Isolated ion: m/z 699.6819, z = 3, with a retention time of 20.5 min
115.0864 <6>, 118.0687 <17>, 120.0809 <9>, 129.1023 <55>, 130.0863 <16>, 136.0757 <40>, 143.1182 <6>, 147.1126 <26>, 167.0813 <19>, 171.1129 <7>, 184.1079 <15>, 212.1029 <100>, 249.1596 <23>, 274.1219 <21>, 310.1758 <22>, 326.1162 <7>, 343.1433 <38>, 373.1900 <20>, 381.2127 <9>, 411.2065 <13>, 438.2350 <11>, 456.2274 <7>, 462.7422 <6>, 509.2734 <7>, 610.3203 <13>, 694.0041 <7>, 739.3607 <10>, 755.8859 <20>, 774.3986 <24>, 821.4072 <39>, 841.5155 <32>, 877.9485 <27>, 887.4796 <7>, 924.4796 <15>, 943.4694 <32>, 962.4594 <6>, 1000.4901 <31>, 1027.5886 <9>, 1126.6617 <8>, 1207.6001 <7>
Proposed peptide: PNMLMFRPADGKETAGAYK [99%]
PTMs: none; Mass error: +2.6 ppm; Share of listed intensity explained: 72%; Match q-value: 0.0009; From protein: transketolase (LOC100837200, I1H1V5); Protein positions: 565-583; Taxon: Brachypodium distachyon; Termini: one end was not made by the enzyme; Stretches of unproven order: F6-R7, P8-D10, G11-K12
Assigned peaks: 212.1029 [b2] | 129.1023 [y1-H2O] | 136.0757 [Imm-Y] | 821.4072 [y15^2] | 343.1433 [b3] | 943.4694 [y17^2] | 1000.4901 [y18^2] | 877.9485 [y16^2] | 147.1126 [y1] | 310.1758 [y2] | 755.8859 [y14^2] | 130.0863 [y1-NH3] | 184.1079 [a2] | 924.4796 [y9] | 610.3203 [y6] | 438.2350 [y4] | 739.3607 [y7] | 120.0809 [Imm-F] | 381.2127 [y3] | 1207.6001 [y12] | 694.0041 [parent-NH3^3] | 456.2274 [b4] | 326.1162 [b3-NH3] | 509.2734 [y5] | 462.7422 [y9^2]

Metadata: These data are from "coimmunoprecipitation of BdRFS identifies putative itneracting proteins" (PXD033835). Taxonomy: Brachypodium distachyon. Co-IP eluates run briefly on 12.5% SDS-PAGE, excised as single band, reduced, alkylated, in-gel trypsin digested; nanoLC on C18 PepMap 25 cm, 30 min gradient; Q Exactive HF-X top-15 DDA with HCD. Sample conditions: material: leaf; health: healthy; extract: co-immunoprecipitation eluate, in-gel trypsin digest. Digested with trypsin. The method of fragmentation was HCD.